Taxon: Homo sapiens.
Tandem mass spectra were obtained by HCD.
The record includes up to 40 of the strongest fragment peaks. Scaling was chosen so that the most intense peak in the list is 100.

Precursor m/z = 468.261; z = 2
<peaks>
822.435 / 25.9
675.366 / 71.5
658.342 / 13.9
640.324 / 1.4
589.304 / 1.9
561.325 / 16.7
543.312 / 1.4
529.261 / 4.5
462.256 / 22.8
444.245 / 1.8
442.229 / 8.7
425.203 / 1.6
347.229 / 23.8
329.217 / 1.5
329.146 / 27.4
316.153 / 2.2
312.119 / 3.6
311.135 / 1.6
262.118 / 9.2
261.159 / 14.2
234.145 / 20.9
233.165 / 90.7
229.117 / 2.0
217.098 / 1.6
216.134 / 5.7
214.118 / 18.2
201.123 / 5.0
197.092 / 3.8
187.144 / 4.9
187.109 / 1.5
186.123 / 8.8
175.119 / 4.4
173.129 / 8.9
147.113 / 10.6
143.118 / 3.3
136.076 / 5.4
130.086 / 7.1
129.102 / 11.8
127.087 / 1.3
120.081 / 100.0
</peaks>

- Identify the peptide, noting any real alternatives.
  {"LFNVN(deam)LSK": 0.99}

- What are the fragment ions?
  y1 = 147.113; y2 = 234.145; y3 = 347.229; y4 = 462.256; y5 = 561.325; y6 = 675.366; y7 = 822.435; b2 = 261.159; b5 = 589.304; y1-H2O = 129.102; y1-NH3 = 130.086; y2-H2O = 216.134; y3-H2O = 329.217; y4-H2O = 444.245; y5-H2O = 543.312; y6-NH3 = 658.342; a2 = 233.165; internal LS-CO = 173.129; internal NV-CO = 186.123; internal LS = 201.123; internal NV = 214.118; internal N(deam)L = 229.117; internal FN = 262.118; internal NVN(deam) = 329.146; internal NVN(deam)L = 442.229; imm(F) = 120.081